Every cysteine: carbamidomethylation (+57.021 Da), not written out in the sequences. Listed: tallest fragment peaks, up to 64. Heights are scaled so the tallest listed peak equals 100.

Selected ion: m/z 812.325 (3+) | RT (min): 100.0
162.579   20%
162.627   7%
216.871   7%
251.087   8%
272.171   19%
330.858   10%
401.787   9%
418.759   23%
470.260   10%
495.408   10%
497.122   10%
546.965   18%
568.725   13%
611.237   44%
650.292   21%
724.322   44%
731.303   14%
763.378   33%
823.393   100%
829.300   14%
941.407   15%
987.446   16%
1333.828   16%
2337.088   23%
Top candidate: TDHGAEIVYQS[Phospho]PDISMDGS[Phospho]PR [0.80]; else TDHGAEIVYQS[Phospho]PDIS[Phospho]MDGSPR [0.05]
These differ only in where the modification sits.
Measured neutral mass: 2433.953 Da
Peaks accounted for, assuming the first: 272.171 (y2), 568.725 (y10-H2O++), 611.237 (b6), 724.322 (b7), 731.303 (y7-H3PO4), 823.393 (b8), 829.300 (y7)

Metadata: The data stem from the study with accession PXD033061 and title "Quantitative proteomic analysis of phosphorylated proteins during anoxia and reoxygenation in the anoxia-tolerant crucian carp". The sample was prepared from Carassius carassius. Experimental condition: material: brain; extract: phosphopeptides (TiO2 enrichment). Enzyme: trypsin. The instrument was Q Exactive.